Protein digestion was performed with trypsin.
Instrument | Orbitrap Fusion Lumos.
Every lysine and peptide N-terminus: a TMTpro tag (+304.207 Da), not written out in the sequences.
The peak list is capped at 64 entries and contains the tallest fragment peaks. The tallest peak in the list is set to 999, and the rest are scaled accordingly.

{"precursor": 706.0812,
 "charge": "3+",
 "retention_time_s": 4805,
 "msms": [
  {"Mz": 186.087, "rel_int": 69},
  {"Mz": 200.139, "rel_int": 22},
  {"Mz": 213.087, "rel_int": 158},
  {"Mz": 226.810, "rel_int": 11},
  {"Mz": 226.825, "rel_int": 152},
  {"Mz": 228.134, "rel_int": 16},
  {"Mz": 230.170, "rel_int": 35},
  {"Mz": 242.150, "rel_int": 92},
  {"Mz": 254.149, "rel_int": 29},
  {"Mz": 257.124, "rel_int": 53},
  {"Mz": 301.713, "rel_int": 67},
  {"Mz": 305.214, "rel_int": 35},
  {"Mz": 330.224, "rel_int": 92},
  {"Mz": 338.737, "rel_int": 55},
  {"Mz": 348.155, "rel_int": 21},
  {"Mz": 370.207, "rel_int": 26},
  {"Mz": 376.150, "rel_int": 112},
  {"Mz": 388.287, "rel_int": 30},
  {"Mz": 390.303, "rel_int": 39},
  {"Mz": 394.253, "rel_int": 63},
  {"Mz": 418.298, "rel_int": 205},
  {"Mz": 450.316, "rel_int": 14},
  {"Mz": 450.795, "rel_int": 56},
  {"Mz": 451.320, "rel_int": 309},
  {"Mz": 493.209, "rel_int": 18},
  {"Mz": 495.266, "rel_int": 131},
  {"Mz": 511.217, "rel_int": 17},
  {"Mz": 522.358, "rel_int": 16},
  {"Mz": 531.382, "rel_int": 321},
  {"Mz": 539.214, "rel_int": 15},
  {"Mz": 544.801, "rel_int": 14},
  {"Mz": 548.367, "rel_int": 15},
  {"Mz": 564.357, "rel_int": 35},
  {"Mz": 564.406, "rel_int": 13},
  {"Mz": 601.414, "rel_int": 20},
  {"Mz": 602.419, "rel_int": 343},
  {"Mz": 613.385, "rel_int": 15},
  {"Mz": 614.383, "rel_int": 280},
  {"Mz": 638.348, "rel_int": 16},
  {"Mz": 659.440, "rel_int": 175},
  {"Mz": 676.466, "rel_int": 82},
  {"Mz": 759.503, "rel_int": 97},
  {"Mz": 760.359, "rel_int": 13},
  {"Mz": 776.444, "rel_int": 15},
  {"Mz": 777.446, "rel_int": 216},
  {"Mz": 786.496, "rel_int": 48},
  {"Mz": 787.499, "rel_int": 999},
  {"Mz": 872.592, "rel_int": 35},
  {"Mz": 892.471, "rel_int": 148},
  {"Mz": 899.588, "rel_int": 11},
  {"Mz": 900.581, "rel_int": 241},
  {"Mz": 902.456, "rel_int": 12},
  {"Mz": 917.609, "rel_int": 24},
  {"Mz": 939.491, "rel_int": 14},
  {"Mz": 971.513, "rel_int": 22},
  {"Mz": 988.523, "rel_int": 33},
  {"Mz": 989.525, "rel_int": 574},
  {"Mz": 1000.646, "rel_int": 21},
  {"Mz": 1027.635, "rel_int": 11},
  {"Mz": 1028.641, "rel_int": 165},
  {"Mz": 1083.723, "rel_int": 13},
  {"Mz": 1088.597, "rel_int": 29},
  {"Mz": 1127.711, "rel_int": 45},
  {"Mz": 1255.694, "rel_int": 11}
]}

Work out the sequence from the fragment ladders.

In neutral form, the 3+ precursor at m/z 706.0812 has a mass of 2115.222 Da.

Series: y; read from: C-terminus; start: water plus a proton (19.018):
y1 451.320: +432.302 = K(+304.21)
y2 614.383: +163.063 = Y
y3 777.446: +163.063 = Y
y4 892.471: +115.025 = D
y5 989.525: +97.054 = P
y6 1088.597: +99.072 = V
End of the y ladder to MH+: 1027.63 = an unread stretch

The b series is read from the N-terminus and starts from a proton (1.007):
b1 418.298: +417.291 = L/I with the terminal +304.21
b2 531.382: +113.084 = L/I
b3 602.419: +71.037 = A
b4 659.440: +57.021 = G
b5 787.499: +128.059 = Q
b6 900.581: +113.082 = L/I
b7 1028.641: +128.060 = Q
b8 1127.711: +99.070 = V

Peptide match IIAGQIQVPDYYK; calc. mass 2115.223 Da. Caveat: nothing in these steps tells L from I.

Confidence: 99%
What each peak is:
787.499	b5
989.525	y5
602.419	b3
531.382	b2
451.320	y1
614.383	y2
900.581	b6
777.446	y3
418.298	b1
659.440	b4
1028.641	b7
213.087	PD internal
892.471	y4
495.266	y5(2+)
376.150	PDY internal
759.503	a5
242.150	QI internal
186.087	GQ internal
257.124	AGQ internal
1127.711	b8
390.303	a1
305.214	cleaved tag
872.592	a6
1088.597	y6
370.207	QIQ internal
971.513	y5-18
200.139	QV-28 internal
1000.646	a7
228.134	QV internal
539.214	PDYY internal
544.801	y6(2+)